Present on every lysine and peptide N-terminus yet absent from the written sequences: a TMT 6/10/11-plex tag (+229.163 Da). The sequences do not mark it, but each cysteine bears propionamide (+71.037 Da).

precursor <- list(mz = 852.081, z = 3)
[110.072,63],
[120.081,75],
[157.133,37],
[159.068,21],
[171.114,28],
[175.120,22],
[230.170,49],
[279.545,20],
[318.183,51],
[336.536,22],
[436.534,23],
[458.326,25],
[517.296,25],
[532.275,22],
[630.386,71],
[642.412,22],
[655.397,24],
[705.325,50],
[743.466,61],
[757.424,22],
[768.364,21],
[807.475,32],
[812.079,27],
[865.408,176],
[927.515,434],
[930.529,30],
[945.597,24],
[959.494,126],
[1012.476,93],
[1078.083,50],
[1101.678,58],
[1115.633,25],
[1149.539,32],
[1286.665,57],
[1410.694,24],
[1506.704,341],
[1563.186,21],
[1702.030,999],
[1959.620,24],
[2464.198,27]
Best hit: GM(+15.99)VLLCDPPYHFPDDLSYR
Probability correct: 65%
Alternatives: GMVLLCDP(+15.99)PYHFPDDLSYR (confidence 20%)
Protein's organism: Mus musculus
Neutral mass: 2553.221 Da
Interpreted peaks (best match): 1506.704 -> y12, 865.408 -> y7, 1012.476 -> y8, 120.081 -> imm. F, 110.072 -> imm. H, 705.325 -> y11++, 230.170 -> cleaved tag, 1149.539 -> y9, 175.120 -> y1

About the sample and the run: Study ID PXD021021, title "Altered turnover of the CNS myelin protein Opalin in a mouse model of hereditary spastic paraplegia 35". Sample from Mus musculus. Peptides were produced with trypsin as the protease. Spectra from LTQ Orbitrap Velos. Peaks come from MaxQuant's processed lists, in which most multiply charged fragments are given as 1+.